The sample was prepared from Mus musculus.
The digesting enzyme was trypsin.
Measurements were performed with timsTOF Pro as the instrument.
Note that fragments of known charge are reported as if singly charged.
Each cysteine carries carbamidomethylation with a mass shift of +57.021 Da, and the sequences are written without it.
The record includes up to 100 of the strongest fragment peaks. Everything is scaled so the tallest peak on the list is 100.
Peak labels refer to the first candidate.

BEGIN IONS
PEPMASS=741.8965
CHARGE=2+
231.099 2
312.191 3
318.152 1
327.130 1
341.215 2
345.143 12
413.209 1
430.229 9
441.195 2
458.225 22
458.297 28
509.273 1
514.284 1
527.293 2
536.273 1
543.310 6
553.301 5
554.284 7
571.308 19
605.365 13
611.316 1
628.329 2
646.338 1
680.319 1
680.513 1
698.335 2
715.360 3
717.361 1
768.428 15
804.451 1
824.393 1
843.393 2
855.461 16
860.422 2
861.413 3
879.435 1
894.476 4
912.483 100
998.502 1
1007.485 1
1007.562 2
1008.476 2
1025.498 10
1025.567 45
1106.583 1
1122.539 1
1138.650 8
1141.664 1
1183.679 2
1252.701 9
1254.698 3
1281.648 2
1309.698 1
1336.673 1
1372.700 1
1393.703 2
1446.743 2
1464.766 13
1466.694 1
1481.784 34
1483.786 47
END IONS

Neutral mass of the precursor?
1481.778 Da; that is (m/z − 1.00728) times 2.

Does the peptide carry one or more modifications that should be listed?
Yes. Mods: hydroxyisobutyrylation on K11.

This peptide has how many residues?
The peptide has 12 residues.

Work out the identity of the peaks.
458.30: y3
605.37: y4
768.43: y5
855.46: y6
912.48: y7
1025.57: y8
1138.65: y9
1252.70: y10
231.10: b2
345.14: b3
458.23: b4
571.31: b5
628.33: b6
715.36: b7
1025.50: b9
1122.54: b10
1336.67: b11
894.48: y7-18
1007.56: y8-18
327.13: b3-18
441.20: b4-17
553.30: b5-18
554.28: b5-17
698.34: b7-17
860.42: b8-18
1007.49: b9-18
1008.48: b9-17
430.23: a4
543.31: a5
312.19: PK(+86.04) internal

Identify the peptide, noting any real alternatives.
* TENLLGSYFPK(+86.04)K, probability 90%

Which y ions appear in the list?
y3, y4, y5, y6, y7, y8, y9 and y10.

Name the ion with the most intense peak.
The ion y7 gives the peak at m/z 912.483; it corresponds to the last 7 residues (GSYFPKK), charge 1+.

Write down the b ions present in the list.
b2, b3, b4, b5, b6, b7, b9, b10 and b11.